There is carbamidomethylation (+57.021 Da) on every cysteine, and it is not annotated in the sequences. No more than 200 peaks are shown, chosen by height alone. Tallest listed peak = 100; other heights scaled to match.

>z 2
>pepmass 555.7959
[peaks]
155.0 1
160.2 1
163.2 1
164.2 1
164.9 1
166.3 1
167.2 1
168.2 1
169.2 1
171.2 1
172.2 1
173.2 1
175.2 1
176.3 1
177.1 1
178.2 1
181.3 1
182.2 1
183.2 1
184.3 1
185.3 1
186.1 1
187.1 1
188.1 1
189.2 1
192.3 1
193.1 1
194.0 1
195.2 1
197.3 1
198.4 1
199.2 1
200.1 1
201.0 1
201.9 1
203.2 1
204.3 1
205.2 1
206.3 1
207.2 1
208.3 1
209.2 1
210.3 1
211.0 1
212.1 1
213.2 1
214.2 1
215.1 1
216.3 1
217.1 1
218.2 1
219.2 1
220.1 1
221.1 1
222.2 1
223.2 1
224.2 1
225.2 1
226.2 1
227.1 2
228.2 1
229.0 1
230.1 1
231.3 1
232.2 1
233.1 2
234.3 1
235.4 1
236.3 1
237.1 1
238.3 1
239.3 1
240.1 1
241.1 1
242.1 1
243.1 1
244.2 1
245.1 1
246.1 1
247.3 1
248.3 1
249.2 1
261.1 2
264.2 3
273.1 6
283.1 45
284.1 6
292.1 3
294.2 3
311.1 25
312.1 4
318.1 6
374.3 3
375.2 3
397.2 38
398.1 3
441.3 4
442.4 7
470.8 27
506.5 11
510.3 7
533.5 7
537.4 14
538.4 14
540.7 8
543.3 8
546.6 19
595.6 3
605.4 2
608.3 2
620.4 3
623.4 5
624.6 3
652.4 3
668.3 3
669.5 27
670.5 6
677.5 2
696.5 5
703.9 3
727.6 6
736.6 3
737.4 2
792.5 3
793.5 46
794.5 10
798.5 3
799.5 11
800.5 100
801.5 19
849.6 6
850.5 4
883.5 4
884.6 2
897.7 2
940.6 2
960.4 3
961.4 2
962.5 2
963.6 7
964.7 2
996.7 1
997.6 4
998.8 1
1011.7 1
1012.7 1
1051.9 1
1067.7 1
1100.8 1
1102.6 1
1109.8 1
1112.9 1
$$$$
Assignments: 264.2 [y2 +LK(+4)], 506.5 [y4 +EI], 669.5 [y5 +Y], 800.5 [y6 +M], 963.6 [y7 +Y], 311.1 [b2 +FY], 442.4 [b3 +M], 960.4 [b7], 652.4 [y5-17], 283.1 [a2], 546.6 [prec-18^2], 670.5 [y5+i], 801.5 [y6+i], 961.4 [b7+i], 964.7 [y7+i]
Match: FYMYEILK(+4) - 0.65; else FYMYELLK(+4) - 0.35
The I/L forms fit the peaks equally well.

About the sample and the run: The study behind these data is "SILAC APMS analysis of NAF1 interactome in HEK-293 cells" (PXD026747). Organism: Homo sapiens. Recorded for this sample: strain: Flp-In T-REx 293; material: cells; time: 3 h induction. Protease used: trypsin. Source instrument: LTQ Orbitrap Elite. The fragment scans are low resolution (about ±0.5 m/z).